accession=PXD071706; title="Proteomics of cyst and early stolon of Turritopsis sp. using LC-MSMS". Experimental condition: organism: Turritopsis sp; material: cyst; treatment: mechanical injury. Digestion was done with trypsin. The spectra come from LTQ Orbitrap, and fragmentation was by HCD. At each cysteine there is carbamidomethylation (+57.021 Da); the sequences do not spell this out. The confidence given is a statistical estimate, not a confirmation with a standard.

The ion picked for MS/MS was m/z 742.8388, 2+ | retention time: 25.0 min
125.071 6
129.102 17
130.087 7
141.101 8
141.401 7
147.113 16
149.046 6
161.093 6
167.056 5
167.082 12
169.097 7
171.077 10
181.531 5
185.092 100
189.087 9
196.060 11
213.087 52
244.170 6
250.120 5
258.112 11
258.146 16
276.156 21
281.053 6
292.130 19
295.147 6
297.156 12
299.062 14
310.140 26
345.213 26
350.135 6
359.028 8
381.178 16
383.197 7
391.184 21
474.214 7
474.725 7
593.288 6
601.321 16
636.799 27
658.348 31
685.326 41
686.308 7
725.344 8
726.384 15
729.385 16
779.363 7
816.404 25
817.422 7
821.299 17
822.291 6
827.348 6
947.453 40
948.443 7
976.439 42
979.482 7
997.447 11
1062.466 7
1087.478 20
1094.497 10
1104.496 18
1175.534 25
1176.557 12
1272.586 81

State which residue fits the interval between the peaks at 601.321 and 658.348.
The gap amounts to 57.027; the matching residue is glycine (G) at residue mass 57.021.

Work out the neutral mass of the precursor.
1483.663 Da; that is (m/z − 1.00728) times 2.

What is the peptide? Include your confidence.
DPPAQCSAGPIDEK, 0.99

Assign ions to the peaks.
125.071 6 ?
129.102 17 y1-H2O
130.087 7 y1-NH3
141.101 8 internal-PA-CO
141.401 7 ?
147.113 16 y1
149.046 6 ?
161.093 6 ?
167.056 5 ?
167.082 12 ?
169.097 7 internal-PA
171.077 10 ?
181.531 5 ?
185.092 100 a2
189.087 9 ?
196.060 11 ?
213.087 52 b2
244.170 6 ?
250.120 5 ?
258.112 11 ?
258.146 16 y2-H2O
276.156 21 y2
281.053 6 ?
292.130 19 b3-H2O
295.147 6 ?
297.156 12 internal-PAQ
299.062 14 ?
310.140 26 b3
345.213 26 ?
350.135 6 ?
359.028 8 ?
381.178 16 b4
383.197 7 ?
391.184 21 y3
474.214 7 ?
474.725 7 ?
593.288 6 ?
601.321 16 y5
636.799 27 y12^2
658.348 31 y6
685.326 41 y13^2
686.308 7 ?
725.344 8 ?
726.384 15 ?
729.385 16 y7
779.363 7 ?
816.404 25 y8
817.422 7 ?
821.299 17 ?
822.291 6 ?
827.348 6 b8
947.453 40 ?
948.443 7 ?
976.439 42 y9
979.482 7 ?
997.447 11 ?
1062.466 7 ?
1087.478 20 y10-NH3
1094.497 10 b11
1104.496 18 y10
1175.534 25 y11
1176.557 12 ?
1272.586 81 y12

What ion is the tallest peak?
m/z 185.092 is assigned as a2, that is, the first 2 residues (DP), charge 1+, minus CO.

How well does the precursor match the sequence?
m/z (calc) = 742.8379; error = +1.2 ppm.

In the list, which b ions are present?
b2, b3, b4, b8 and b11.

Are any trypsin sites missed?
It has none.